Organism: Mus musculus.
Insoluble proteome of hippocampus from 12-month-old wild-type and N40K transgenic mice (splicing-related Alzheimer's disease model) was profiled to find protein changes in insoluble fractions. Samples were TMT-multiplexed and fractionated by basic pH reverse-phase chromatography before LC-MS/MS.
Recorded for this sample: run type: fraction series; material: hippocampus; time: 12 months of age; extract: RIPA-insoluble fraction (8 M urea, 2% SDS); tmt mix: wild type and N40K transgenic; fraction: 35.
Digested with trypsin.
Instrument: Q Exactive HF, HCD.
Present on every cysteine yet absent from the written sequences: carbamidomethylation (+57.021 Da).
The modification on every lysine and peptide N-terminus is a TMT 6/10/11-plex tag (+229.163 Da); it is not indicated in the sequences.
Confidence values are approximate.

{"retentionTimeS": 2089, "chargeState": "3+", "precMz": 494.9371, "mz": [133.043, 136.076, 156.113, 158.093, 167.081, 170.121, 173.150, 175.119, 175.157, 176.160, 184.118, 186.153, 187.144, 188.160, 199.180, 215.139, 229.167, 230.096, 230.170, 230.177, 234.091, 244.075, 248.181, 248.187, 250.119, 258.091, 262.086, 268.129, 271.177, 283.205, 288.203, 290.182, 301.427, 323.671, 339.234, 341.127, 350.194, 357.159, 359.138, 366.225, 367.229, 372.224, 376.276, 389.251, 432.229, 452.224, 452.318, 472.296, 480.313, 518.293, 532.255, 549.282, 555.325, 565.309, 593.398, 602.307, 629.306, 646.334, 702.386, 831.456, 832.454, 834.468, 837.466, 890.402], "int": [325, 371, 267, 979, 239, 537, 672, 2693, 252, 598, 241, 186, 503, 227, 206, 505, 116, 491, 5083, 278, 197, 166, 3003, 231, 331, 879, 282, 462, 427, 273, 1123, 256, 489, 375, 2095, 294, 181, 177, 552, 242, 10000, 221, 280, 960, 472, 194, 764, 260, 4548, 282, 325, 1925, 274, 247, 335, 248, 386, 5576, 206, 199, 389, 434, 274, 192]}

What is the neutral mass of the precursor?
(m/z − 1.00728) × 3 = 1481.789 Da.

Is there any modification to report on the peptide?
No reportable modification.

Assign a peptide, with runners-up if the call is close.
HIIEDPCTLR
Confidence: very strong

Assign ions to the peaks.
  175.119 y_1
  288.203 y_2
  389.251 y_3
  549.282 y_4
  646.334 y_5
  323.671 y_5²⁺
  890.402 y_7
  367.229 b_1
  184.118 b_1²⁺
  480.313 b_2
  593.398 b_3
  837.466 b_5
  158.093 y_1-NH3
  271.177 y_2-NH3
  372.224 y_3-NH3
  532.255 y_4-NH3
  629.306 y_5-NH3
  339.234 a_1
  452.318 a_2
  187.144 internal TL-CO
  215.139 internal TL
  230.096 internal PC-CO
  234.091 internal CT-CO
  244.075 internal CT-H2O
  258.091 internal PC
  262.086 internal CT
  341.127 internal PCT-H2O
  359.138 internal PCT
  133.043 immonium C(cam)
  230.170 cleaved tag